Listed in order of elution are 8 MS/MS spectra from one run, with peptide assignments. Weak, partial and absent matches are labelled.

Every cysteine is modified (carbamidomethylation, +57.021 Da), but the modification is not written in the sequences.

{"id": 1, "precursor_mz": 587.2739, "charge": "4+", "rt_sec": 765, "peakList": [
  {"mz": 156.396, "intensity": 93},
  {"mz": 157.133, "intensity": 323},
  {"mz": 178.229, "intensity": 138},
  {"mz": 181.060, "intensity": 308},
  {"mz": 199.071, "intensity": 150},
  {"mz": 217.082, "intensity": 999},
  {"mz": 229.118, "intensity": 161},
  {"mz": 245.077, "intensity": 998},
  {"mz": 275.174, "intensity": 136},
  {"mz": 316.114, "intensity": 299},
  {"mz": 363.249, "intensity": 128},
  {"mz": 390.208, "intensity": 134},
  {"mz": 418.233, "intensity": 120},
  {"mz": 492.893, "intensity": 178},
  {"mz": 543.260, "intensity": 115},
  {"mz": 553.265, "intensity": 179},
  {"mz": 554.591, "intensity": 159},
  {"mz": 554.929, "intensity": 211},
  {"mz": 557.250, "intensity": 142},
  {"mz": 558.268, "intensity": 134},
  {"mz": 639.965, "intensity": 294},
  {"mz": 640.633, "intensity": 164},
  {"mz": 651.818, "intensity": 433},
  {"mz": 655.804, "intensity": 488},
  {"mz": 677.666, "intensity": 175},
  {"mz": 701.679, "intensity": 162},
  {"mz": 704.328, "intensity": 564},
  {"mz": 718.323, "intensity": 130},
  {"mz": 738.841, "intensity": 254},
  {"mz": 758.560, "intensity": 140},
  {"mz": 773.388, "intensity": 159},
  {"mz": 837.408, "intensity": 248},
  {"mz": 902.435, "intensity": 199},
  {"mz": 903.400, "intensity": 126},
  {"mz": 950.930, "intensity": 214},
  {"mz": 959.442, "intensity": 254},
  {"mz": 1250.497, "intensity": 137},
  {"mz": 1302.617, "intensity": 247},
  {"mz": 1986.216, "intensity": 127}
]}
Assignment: DEALDEENKPGGQQDKTSEQK (prob. 90%)
Formula: C94H152N28O42
Species: Mus musculus
What each peak is: 217.082: a2 | 229.118: internal-LD | 245.077: b2 | 275.174: y2 | 316.114: b3 | 639.965: y17^3+ | 651.818: y12^2+ | 837.408: y15^2+ | 950.930: y17-NH3^2+ | 959.442: y17^2+

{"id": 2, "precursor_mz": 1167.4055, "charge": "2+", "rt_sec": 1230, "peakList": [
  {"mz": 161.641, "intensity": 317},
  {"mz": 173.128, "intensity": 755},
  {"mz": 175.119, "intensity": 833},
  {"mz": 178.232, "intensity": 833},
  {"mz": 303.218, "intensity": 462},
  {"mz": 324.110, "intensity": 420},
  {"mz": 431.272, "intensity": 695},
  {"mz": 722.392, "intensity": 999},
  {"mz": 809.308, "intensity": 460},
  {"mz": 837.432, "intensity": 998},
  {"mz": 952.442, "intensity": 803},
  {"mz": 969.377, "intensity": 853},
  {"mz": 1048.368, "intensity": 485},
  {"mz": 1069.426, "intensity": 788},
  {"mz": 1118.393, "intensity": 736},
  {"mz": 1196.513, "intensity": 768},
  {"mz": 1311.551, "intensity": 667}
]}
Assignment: S[+79.9663]LDS[+79.9663]DESEDEDDDYQQKR (prob. 55%); else SLDS[+79.9663]DES[+79.9663]EDEDDDYQQKR (prob. 20%); else S[+79.9663]LDSDES[+79.9663]EDEDDDYQQKR (prob. 15%)
Species: Mus musculus
What each peak is for the leading candidate: 175.119: y1 | 303.218: y2 | 431.272: y3 | 722.392: y5 | 837.432: y6 | 952.442: y7 | 1118.393: precursor-H3PO4^2+ | 1196.513: y9 | 1311.551: y10

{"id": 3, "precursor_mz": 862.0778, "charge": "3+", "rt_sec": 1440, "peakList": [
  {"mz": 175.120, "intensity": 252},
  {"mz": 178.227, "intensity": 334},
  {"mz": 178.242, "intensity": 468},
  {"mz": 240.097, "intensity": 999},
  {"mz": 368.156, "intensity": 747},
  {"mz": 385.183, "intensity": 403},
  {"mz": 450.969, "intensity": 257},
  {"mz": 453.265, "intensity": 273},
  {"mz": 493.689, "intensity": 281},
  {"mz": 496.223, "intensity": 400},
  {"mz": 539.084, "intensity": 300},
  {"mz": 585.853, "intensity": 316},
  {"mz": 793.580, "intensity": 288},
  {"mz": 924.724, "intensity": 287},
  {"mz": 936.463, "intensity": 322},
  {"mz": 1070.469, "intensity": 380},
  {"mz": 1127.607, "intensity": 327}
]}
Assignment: [-17.0265]-QQQQQQQQQQQQQQQEQLYK (prob. 60%)
What each peak is: 240.097: b2 | 368.156: b3 | 385.183: internal-QQQ | 496.223: b4 | 936.463: y7

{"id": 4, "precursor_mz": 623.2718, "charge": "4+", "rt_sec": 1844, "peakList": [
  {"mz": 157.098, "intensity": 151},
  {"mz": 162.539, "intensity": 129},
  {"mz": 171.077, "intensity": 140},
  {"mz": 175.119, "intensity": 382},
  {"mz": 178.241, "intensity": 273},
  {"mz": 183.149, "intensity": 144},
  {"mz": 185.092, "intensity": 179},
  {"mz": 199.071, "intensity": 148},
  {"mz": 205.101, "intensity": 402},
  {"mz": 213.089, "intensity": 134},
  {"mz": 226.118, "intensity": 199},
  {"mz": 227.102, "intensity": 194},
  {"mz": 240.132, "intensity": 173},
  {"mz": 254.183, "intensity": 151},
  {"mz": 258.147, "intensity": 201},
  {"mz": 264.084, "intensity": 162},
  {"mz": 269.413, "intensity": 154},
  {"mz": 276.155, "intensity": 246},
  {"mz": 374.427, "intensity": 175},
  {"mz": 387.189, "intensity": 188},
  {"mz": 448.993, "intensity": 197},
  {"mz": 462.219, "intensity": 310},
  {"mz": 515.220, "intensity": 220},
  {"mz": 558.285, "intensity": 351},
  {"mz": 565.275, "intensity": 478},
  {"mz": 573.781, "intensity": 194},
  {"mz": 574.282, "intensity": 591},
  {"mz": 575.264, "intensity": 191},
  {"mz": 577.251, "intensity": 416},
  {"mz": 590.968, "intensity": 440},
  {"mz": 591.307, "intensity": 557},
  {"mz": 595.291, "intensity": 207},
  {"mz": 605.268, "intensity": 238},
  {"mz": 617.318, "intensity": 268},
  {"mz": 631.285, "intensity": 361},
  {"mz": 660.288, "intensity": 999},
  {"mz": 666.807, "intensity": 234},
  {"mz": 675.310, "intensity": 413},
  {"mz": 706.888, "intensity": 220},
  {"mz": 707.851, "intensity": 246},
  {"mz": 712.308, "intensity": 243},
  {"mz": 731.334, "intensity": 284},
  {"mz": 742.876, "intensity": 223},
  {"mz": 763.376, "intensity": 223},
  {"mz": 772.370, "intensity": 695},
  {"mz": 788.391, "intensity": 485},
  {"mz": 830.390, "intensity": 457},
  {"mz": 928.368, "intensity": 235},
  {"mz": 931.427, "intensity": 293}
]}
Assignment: TMKDQALKDDDAETGLT[+79.9663]DGEEK (prob. 99%)
Formula: C97H161N26O46PS
Species: Mus musculus
What each peak is: 205.101: a2 | 258.147: y2-H2O | 276.155: y2 | 387.189: y3-H2O | 462.219: y4 | 515.220: y9^2+ | 573.781: b10^2+ | 577.251: y5 | 631.285: b11^2+ | 660.288: y6-H3PO4 | 666.807: b12^2+ | 675.310: b6 | 731.334: b13^2+ | 788.391: b7 | 830.390: y8-H3PO4 | 928.368: y8 | 931.427: y9-H3PO4

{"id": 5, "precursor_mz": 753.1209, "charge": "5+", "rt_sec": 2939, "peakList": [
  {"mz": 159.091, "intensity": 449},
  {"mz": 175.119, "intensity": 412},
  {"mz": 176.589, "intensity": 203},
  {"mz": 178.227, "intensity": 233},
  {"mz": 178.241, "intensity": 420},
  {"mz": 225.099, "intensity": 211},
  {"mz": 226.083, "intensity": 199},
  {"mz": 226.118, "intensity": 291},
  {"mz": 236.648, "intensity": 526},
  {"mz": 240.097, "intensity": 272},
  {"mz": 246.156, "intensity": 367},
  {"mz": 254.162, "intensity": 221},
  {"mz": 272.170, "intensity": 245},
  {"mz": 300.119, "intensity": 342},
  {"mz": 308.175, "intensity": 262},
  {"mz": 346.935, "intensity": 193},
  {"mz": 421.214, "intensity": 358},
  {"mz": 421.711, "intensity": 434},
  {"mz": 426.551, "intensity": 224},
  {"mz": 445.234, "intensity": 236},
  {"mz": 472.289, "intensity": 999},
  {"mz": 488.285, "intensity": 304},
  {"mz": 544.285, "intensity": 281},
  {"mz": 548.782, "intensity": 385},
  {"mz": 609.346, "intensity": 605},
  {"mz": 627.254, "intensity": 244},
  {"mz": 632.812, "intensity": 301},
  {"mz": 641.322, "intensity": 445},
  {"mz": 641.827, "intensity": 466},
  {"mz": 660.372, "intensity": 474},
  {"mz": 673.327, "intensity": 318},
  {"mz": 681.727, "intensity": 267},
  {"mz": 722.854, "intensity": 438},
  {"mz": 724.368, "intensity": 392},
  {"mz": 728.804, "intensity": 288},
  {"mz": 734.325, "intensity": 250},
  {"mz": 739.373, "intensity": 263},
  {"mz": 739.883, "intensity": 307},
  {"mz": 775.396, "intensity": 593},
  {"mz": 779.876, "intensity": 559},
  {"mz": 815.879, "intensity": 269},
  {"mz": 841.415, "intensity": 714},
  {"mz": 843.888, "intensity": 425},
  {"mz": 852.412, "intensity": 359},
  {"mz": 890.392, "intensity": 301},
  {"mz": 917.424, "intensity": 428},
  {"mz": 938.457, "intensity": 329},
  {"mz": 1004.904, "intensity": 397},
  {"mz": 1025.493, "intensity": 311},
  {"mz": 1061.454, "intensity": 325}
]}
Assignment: IGHHSTS[+79.9663]DDS[+79.9663]SAYRSVDEVNYWDKQDHPISR (prob. 5%); else IGHHS[+79.9663]TS[+79.9663]DDSSAYRSVDEVNYWDKQDHPISR (prob. 5%); else IGHHSTS[+79.9663]DDSSAYRS[+79.9663]VDEVNYWDKQDHPISR (prob. 5%); else IGHHSTSDDS[+79.9663]SAYRS[+79.9663]VDEVNYWDKQDHPISR (prob. 5%)
What each peak is for the leading candidate: 159.091: imm(W) | 175.119: y1 | 236.648: y4^2+ | 308.175: b3 | 445.234: b4 | 472.289: y4 | 609.346: y5 | 632.812: y10-NH3^2+ | 641.322: y10^2+ | 641.827: y10^2+ 13C | 722.854: y11^2+ | 724.368: y6 | 779.876: y12^2+

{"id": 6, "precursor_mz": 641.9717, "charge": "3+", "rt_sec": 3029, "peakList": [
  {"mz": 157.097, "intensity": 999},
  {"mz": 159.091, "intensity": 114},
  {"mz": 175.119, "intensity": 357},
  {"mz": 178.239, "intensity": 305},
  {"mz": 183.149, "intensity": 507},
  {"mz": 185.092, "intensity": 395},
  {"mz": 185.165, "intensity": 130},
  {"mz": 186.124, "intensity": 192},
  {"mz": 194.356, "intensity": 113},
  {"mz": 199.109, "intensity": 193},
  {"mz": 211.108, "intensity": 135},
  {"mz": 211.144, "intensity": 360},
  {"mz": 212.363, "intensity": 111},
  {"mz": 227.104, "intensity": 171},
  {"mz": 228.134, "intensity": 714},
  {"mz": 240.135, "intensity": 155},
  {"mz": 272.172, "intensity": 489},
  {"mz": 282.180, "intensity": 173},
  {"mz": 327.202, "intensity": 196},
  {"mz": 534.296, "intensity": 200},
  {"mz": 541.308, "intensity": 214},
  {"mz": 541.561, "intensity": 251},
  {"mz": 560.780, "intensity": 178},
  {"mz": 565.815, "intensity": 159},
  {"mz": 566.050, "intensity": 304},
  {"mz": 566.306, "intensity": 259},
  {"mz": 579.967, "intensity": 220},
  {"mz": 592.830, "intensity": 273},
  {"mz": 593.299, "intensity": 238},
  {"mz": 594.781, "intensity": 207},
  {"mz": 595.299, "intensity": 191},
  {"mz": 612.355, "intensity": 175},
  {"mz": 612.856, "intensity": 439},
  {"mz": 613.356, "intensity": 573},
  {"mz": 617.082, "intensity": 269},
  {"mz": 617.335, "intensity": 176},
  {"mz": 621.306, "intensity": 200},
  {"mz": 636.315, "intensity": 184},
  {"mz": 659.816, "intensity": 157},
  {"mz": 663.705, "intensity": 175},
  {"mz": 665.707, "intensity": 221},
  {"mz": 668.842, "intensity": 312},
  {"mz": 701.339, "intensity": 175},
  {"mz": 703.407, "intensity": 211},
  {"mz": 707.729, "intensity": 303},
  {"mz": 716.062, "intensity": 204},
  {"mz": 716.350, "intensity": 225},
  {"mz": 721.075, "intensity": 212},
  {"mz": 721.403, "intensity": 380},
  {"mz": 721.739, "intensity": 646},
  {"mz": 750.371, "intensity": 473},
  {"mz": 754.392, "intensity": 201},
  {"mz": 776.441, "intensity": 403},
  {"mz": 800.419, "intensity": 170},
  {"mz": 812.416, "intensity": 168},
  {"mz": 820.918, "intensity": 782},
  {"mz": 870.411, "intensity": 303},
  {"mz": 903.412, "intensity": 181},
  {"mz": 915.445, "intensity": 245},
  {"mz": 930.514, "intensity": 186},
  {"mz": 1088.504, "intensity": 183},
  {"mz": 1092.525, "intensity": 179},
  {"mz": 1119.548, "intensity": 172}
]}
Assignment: INVYYNEAT[+79.9663]GGKYVPR (prob. 99%)
Formula: C84H127N22O28P
Species: Mus musculus
What each peak is: 175.119: y1 | 186.124: y3^2+ | 211.108: b2-NH3 | 228.134: b2 | 272.172: y2 | 327.202: b3 | 750.371: y13-H3PO4^2+ | 776.441: y7 | 930.514: y9-H3PO4

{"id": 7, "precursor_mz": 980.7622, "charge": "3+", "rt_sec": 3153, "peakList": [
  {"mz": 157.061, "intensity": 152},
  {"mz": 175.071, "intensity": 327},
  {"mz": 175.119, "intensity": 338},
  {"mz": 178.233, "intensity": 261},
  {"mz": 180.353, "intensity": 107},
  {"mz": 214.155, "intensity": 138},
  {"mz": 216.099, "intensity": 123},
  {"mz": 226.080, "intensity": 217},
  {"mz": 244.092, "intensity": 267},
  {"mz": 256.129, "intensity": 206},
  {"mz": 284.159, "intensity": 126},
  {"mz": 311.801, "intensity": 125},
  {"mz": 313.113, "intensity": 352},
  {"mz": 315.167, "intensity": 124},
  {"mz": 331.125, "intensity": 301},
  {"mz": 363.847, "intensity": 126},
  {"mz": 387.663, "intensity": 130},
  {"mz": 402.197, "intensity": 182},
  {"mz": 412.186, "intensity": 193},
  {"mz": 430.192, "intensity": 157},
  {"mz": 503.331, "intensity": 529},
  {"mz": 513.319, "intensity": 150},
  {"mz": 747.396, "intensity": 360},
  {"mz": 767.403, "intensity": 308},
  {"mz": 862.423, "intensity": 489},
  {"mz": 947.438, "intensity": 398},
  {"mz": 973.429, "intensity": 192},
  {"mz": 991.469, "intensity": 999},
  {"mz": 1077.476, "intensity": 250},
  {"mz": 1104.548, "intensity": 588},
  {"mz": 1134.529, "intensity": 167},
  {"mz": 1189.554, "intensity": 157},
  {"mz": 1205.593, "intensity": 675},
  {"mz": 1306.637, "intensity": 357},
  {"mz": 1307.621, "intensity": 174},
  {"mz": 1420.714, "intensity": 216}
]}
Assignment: SSSSVQLMESS[+79.9663]ESTNTTIEDEDTKVR (prob. 30%); else SSSSVQLMESSES[+79.9663]TNTTIEDEDTKVR (prob. 25%); else SSSSVQLMES[+79.9663]SESTNTTIEDEDTKVR (prob. 25%); else SSSSVQLMESSEST[+79.9663]NTTIEDEDTKVR (prob. 5%)
Species: Mus musculus
What each peak is for the leading candidate: 157.061: b2-H2O | 175.071: b2 | 175.119: y1 | 216.099: internal-TN | 244.092: b3-H2O | 315.167: internal-SVQ | 331.125: b4-H2O | 402.197: internal-SSVQ | 430.192: b5-H2O | 503.331: y4 | 747.396: y6 | 862.423: y7 | 947.438: y17-H3PO4^2+ | 991.469: y8 | 1077.476: y19-H3PO4^2+ | 1104.548: y9 | 1205.593: y10 | 1306.637: y11

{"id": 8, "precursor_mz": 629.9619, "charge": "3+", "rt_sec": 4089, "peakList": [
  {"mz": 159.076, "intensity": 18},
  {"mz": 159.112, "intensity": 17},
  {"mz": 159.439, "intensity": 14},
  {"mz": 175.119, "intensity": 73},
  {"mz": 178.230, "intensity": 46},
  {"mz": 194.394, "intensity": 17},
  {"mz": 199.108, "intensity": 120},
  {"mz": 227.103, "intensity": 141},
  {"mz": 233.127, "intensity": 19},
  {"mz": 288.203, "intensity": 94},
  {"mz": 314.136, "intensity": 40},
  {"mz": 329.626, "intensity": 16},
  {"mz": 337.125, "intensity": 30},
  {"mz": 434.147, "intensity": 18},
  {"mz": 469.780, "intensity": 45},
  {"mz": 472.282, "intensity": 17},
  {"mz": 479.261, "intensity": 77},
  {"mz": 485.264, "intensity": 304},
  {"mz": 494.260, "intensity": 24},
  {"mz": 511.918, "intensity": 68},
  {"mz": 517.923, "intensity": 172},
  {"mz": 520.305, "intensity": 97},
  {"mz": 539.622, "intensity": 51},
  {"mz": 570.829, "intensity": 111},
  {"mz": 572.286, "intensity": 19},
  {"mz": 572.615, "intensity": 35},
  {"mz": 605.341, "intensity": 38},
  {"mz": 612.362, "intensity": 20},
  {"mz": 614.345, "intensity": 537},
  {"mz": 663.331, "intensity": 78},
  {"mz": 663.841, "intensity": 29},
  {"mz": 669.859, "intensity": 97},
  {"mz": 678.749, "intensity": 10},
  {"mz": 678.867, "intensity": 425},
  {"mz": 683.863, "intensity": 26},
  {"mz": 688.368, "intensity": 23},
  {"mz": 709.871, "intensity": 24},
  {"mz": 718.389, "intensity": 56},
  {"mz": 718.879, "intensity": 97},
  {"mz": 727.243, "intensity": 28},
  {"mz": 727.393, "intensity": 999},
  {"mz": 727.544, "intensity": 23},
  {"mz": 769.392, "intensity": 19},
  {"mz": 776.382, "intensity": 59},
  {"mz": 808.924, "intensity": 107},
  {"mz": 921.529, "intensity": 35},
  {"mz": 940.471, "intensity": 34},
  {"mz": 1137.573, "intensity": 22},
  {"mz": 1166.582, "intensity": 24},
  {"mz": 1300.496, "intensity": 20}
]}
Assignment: [+42.0106]-MYPESTTGS[+79.9663]PARLSLR (prob. 55%); else [+42.0106]-MYPESTTGSPARLS[+79.9663]LR (prob. 40%)
Species: Mus musculus
What each peak is for the leading candidate: 159.076: internal-TG | 175.119: y1 | 199.108: internal-PE-CO | 227.103: internal-PE | 288.203: y2 | 314.136: internal-PES | 337.125: b2 | 469.780: y9-H3PO4^2+ | 517.923: y14^3+ | 520.305: y10-H3PO4^2+ | 570.829: y11-H3PO4^2+ | 614.345: y12-H3PO4^2+ | 663.331: y12^2+ | 678.867: y13-H3PO4^2+ | 727.393: y14-H3PO4^2+ | 776.382: y14^2+ | 808.924: y15-H3PO4^2+ | 1137.573: y10

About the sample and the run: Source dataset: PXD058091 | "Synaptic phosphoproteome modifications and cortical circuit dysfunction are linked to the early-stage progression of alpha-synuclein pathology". Sample organism: Mus musculus. Experimental condition: strain: C57; material: sensorimotor cortex homogenate; treatment: alpha-synuclein preformed fibrils; time: 3 months post-injection; extract: phosphopeptide enrichment (PolyMAC). Digestion of the proteins employed trypsin. How were the spectra acquired? On Orbitrap Fusion Lumos, using HCD.